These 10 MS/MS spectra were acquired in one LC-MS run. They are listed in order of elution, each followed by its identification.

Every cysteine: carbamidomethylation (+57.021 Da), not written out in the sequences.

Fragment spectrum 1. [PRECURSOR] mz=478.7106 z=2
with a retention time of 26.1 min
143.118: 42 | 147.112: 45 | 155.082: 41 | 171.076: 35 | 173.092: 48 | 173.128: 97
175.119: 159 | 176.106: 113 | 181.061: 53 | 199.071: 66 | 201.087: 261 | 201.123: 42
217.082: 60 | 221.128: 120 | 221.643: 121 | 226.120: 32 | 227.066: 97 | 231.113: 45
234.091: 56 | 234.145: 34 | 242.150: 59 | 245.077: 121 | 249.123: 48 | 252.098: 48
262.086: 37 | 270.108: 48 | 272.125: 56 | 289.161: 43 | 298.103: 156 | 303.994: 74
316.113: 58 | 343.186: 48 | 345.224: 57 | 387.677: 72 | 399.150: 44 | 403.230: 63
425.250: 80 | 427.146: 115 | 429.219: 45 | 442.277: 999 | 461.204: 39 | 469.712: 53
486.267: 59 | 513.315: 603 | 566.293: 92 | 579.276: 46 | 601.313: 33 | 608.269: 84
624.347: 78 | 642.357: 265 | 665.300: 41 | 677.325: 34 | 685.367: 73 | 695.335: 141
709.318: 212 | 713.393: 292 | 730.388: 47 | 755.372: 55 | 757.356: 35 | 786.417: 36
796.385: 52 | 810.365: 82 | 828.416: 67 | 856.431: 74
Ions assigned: 175.119 [y1+], 403.230 [y3+], 566.293 [y4+], 695.335 [y5+], 796.385 [y6+], 262.086 [b2+], 677.325 [y5-H2O+], 234.091 [a2+]
Peptide candidates:
- CTEYLDR	90%
Matched intensity: 10%; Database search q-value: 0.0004; Protein: Vacuolar protein sorting-associated protein 4B (VPS4B, Q0VD48); Protein positions: 62-68; Species: Bos taurus
Likely co-fragmented peptide: EDAEAPGLR (2+), giving 245.077 [b2+], 316.113 [b3+], 345.224 [y3+], 442.277 [y4+], 513.315 [y5+], 642.357 [y6+], 713.393 [y7+], 828.416 [y8+]

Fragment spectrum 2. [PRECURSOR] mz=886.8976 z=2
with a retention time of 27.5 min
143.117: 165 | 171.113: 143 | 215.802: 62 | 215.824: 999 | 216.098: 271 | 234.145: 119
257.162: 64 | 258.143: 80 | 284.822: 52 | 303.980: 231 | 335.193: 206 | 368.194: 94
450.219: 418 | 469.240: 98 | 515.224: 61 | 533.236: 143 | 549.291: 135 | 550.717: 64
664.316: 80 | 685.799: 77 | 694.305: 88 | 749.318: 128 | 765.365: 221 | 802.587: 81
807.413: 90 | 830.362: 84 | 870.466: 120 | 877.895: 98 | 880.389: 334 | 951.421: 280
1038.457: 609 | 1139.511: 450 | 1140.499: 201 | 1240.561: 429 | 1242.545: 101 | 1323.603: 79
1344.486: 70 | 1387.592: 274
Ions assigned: 234.145 [y2+], 335.193 [y3+], 450.219 [y4+], 549.291 [y5+], 664.316 [y6+], 765.365 [y7+], 880.389 [y8+], 951.421 [y9+], 1038.457 [y10+], 1139.511 [y11+], 1240.561 [y12+], 1387.592 [y13+], 694.305 [y13++], 171.113 [b2+], 258.143 [b3+], 533.236 [b5+], 749.318 [y14-H2O++], 368.194 [b4-H2O+], 469.240 [b5-CH4SO+], 515.224 [b5-H2O+], 143.117 [a2+], 877.895 [prec-H2O++], 216.098 [internal SQ]
Peptide candidates:
- GLSQM(ox)TTSADTDVDTSK	99%
Matched intensity: 67%; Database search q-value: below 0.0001; Protein: Adducin 2 (ADD2, F1MXA4); Protein positions: 663-679; Species: Bos taurus

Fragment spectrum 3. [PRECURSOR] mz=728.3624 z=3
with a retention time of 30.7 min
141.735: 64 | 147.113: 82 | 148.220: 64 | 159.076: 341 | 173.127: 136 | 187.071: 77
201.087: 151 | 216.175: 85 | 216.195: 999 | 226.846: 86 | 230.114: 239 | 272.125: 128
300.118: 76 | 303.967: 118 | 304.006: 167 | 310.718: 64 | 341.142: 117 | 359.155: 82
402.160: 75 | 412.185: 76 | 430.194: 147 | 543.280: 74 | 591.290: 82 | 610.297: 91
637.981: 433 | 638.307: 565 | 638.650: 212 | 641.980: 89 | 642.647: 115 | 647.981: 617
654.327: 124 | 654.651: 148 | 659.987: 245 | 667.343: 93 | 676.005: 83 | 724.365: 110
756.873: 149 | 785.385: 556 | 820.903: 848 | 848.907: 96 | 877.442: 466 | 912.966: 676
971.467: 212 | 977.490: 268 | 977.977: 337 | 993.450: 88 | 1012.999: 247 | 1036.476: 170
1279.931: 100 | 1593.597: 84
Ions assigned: 147.113 [y1+], 756.873 [y14++], 785.385 [y15++], 820.903 [y16++], 912.966 [y18++], 977.490 [y19++], 1012.999 [y20++], 159.076 [b2+], 230.114 [b3+], 359.155 [b4+], 430.194 [b5+], 543.280 [b6+], 341.142 [b4-H2O+], 412.185 [b5-H2O+], 187.071 [internal GE], 201.087 [internal AE], 272.125 [internal AAE]
Peptide candidates:
- SAAEALAGGEATREPGREEPGK	90%
Matched intensity: 40%; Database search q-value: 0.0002; Protein: Tankyrase 1 binding protein 1 (TNKS1BP1, A0A3Q1N4H7); Protein positions: 103-124; Species: Bos taurus

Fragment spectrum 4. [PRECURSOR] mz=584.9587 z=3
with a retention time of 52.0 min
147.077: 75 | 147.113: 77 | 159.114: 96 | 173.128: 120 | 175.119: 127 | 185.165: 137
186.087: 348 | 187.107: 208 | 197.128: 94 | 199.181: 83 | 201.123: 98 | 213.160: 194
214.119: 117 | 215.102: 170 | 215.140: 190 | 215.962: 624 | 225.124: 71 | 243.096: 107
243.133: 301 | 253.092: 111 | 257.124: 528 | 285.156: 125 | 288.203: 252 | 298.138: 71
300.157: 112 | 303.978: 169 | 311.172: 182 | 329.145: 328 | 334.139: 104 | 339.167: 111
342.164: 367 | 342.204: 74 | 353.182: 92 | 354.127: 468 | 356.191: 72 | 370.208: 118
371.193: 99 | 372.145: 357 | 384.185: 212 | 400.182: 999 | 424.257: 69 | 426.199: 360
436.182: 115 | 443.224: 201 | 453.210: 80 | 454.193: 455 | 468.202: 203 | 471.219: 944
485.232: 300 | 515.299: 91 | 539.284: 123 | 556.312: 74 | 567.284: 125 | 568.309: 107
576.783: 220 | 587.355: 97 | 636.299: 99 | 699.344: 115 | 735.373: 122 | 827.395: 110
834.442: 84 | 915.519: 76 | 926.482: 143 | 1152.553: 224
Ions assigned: 147.113 [y1+], 827.395 [y7+], 1152.553 [y10+], 576.783 [y10++], 187.107 [b2+], 926.482 [b9+], 159.114 [a2+]
Peptide candidates:
- VSVDSLPEVSTEEHPK	85%
Matched intensity: 8%; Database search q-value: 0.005; Protein: MAP7 domain containing 3 (A0AAA9RTL1); Protein positions: 278-293; Species: Bos taurus

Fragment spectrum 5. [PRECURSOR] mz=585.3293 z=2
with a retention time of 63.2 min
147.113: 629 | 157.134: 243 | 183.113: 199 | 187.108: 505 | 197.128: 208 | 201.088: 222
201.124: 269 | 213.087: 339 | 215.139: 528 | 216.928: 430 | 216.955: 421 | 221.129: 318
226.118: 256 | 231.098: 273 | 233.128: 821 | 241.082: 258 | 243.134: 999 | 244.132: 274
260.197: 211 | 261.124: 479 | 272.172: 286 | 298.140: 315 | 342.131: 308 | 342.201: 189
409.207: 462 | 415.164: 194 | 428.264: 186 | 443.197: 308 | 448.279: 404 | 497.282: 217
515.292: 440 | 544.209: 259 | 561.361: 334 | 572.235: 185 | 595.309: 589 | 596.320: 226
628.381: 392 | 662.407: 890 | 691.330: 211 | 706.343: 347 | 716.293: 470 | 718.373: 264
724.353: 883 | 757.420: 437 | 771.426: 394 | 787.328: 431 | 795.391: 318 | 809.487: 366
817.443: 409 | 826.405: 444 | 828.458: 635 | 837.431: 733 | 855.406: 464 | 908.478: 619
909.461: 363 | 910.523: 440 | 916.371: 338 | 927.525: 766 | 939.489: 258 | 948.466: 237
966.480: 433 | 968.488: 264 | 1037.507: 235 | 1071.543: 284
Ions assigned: 272.172 [y2+], 428.264 [y4+], 515.292 [y5+], 628.381 [y6+], 757.420 [y7+], 828.458 [y8+], 927.525 [y9+], 243.134 [b2+], 342.201 [b3+], 497.282 [y5-H2O+], 215.139 [a2+]
Peptide candidates:
- LEVAELSGVPR	99%
Matched intensity: 20%; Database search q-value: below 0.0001; Protein: Plakophilin-2 (PKP2, A4IF71); Protein positions: 422-432; Species: Bos taurus
Likely co-fragmented peptide: EETFTLSTIK (2+), giving 147.113 [y1+], 260.197 [y2+], 448.279 [y4+], 561.361 [y5+], 662.407 [y6+], 910.523 [y8+]

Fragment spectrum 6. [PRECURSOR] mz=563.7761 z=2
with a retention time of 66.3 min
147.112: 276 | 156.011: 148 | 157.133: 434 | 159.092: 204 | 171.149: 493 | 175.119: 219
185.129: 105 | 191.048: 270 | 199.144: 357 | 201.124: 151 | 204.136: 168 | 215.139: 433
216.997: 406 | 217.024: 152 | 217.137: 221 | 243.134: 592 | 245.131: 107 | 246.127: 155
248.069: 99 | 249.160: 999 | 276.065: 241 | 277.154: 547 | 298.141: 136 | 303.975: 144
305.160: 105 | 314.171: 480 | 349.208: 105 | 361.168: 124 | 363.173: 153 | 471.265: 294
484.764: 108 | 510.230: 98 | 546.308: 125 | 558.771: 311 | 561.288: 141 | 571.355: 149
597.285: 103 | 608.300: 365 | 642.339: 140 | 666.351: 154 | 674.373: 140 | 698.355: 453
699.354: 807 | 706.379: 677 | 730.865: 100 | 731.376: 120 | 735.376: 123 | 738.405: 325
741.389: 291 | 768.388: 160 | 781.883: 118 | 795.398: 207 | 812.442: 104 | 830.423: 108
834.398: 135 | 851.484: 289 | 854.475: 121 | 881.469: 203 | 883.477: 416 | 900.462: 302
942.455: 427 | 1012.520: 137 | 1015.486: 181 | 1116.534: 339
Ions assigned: 147.112 [y1+], 349.208 [y3+], 738.405 [y6+], 851.484 [y7+], 276.065 [b2+], 248.069 [a2+]
Peptide candidates:
- DCIELFTTK	90%
Matched intensity: 8%; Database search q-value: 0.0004; Protein: Ubiquitin carboxyl-terminal hydrolase 15 (USP15, Q2HJE4); Protein positions: 761-769; Species: Bos taurus
Likely co-fragmented peptide: YLVVVTDGHPLEGYK (3+), giving 277.154 [b2+], 706.379 [y6+], 900.462 [y8+], 1015.486 [y9+], 1116.534 [y10+]

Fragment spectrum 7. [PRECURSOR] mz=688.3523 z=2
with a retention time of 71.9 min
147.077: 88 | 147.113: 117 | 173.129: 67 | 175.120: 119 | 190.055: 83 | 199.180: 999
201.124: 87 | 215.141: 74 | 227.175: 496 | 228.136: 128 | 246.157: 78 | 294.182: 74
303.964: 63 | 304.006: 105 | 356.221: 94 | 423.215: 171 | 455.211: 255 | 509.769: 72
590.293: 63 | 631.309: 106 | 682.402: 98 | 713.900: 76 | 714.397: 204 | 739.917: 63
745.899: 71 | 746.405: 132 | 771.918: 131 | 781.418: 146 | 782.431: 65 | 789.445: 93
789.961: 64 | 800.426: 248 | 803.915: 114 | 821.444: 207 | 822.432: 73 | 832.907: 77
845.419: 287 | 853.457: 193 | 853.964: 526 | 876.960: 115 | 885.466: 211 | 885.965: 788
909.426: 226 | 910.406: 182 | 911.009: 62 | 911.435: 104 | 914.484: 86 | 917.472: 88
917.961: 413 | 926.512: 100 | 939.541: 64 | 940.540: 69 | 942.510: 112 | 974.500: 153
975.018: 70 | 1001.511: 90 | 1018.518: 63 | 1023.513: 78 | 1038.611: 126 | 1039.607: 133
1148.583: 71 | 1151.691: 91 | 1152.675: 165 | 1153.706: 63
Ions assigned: 175.120 [y1+], 246.157 [y2+], 590.293 [y6+], 800.426 [y8+], 914.484 [y9+], 1001.511 [y10+], 1148.583 [y11+], 228.136 [b2+], 782.431 [y8-H2O+]
Peptide candidates:
- INFSNPLSAADAR	90%
Matched intensity: 10%; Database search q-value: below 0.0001; Protein: Calcipressin-1 (RCAN1, Q3ZBP4); Protein positions: 56-68; Species: Bos taurus

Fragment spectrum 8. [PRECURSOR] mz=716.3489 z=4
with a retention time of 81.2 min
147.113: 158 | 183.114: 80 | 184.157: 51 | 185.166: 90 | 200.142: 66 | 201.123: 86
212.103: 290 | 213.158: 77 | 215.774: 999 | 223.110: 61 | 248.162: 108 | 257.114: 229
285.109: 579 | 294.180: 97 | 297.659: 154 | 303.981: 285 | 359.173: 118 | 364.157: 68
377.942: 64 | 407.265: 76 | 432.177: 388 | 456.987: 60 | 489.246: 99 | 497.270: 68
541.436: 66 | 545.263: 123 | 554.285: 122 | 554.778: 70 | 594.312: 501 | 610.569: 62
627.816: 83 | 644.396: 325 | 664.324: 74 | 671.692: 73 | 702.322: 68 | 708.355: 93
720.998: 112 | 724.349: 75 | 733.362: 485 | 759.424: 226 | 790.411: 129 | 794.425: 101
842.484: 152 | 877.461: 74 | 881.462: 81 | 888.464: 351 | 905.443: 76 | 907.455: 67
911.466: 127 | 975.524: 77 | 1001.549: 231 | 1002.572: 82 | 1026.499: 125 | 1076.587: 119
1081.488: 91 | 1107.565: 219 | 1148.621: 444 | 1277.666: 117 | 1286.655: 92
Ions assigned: 594.312 [y6+], 297.659 [y6++], 794.425 [y8+], 881.462 [y9+], 1107.565 [y11+], 554.285 [y11++], 627.816 [y12++], 733.362 [y14++], 489.246 [y14+++], 790.411 [b7+], 905.443 [b8+], 359.173 [internal PNF]
Peptide candidates:
- LTQAQTFDYSEIPNFPESTVPGHAGR	90%
Matched intensity: 22%; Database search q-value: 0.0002

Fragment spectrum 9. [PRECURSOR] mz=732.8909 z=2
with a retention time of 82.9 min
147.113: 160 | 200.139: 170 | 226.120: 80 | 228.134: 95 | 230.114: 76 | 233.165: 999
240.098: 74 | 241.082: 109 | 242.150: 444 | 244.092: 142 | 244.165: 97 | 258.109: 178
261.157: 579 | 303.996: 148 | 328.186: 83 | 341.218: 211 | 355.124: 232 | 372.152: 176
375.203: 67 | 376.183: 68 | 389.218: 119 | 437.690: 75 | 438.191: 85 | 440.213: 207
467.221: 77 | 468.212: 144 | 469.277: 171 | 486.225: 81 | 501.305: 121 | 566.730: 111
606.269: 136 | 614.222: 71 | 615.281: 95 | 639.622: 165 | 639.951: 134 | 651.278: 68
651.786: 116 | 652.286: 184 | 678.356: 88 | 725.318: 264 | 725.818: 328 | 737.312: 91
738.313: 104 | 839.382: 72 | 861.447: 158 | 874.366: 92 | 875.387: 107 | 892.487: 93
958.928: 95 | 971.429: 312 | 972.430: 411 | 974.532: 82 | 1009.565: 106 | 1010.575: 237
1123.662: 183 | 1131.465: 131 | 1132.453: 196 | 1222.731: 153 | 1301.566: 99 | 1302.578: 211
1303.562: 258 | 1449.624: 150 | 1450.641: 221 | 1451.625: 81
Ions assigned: 147.113 [y1+], 501.305 [y5+], 861.447 [y8+], 974.532 [y9+], 328.186 [b3+]
Peptide candidates:
- VDIYIMTQPLSGK	90%
Matched intensity: 6%; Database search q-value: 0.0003; Protein: Phosphatidylinositol transfer protein membrane associated 1 (PITPNM1, A0AAA9TJJ3); Protein positions: 982-994; Species: Bos taurus

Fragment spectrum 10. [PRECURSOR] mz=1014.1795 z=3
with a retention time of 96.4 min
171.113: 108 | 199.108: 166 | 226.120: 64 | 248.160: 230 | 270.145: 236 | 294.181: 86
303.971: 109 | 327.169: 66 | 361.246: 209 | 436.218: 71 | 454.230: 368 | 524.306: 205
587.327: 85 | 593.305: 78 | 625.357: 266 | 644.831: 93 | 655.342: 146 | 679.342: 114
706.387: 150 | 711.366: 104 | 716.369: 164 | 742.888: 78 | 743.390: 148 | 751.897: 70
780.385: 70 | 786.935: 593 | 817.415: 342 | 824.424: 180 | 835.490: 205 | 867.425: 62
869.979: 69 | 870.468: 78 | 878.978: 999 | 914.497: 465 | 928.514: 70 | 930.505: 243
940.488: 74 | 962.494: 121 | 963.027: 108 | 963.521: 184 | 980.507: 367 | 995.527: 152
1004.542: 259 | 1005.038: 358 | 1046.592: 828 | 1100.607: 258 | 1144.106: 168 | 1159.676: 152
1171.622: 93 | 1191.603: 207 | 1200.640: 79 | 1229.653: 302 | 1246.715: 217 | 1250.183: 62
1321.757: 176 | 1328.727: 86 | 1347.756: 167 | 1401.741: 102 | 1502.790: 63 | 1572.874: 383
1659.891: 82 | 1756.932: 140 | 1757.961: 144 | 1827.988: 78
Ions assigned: 587.327 [y5+], 716.369 [y6+], 817.415 [y7+], 930.505 [y8+], 1100.607 [y10+], 1229.653 [y11+], 1328.727 [y12+], 655.342 [b6+]
Peptide candidates:
- ALQDQVSLQSADAQEQVEGLLTENNALR	90%
Matched intensity: 13%; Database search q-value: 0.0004; Protein: GRIP1 associated protein 1 (GRIPAP1, A0A3Q1N3E6); Protein positions: 353-380; Species: Bos taurus
Likely co-fragmented peptide: TPAPSPQTSLPNPITYLTK (2+), giving 199.108 [b2+], 248.160 [y2+], 270.145 [b3+], 361.246 [y3+], 454.230 [b5+], 524.306 [y4+], 625.357 [y5+], 679.342 [b7+], 780.385 [b8+], 835.490 [y7+], 867.425 [b9+], 980.507 [b10+], 1046.592 [y9+], 1159.676 [y10+], 1191.603 [b12+], 1347.756 [y12+], 1401.741 [b14+], 1502.790 [b15+], 1572.874 [y14+], 1659.891 [y15+], 1827.988 [y17+]

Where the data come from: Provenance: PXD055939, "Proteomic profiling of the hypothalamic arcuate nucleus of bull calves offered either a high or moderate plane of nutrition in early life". The origin of the sample is Bos taurus. Sample conditions: material: hypothalamic arcuate nucleus. Digestion: trypsin. Acquisition: HCD on Q Exactive HF.